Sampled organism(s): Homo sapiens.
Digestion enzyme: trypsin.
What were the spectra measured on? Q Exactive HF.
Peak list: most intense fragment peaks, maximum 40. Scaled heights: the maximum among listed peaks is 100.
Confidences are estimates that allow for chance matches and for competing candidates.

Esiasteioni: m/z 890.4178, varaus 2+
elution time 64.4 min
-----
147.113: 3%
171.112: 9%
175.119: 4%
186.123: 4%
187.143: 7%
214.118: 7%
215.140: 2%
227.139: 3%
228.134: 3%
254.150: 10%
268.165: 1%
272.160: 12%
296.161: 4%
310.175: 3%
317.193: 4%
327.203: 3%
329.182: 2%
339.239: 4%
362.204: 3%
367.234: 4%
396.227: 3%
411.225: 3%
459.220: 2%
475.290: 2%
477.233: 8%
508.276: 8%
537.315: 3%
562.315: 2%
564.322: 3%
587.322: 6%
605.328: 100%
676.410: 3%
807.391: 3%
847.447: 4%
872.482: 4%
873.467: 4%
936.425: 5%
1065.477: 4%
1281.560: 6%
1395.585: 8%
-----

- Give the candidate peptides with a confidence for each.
  VATLNSEEESDPPTYK
Certainty: firm, 99%

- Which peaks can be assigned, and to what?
  605.33: y5 | 272.16: b3 | 254.15: b3-H2O | 171.11: b2 | 1395.59: y12 | 508.28: y4 | 187.14: internal TL-CO | 587.32: y5-H2O | 1281.56: y11 | 936.43: y8 | 1065.48: y9 | 367.23: b4-H2O | 296.16: internal PPT | 147.11: y1 | 411.23: y3 | 310.18: y2 | 228.13: internal LN | 807.39: y7 | 215.14: internal TL | 329.18: internal TLN | 459.22: internal PPTY

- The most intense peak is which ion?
  m/z 605.328 corresponds to y5, i.e. the last 5 residues (PPTYK), charge 1+.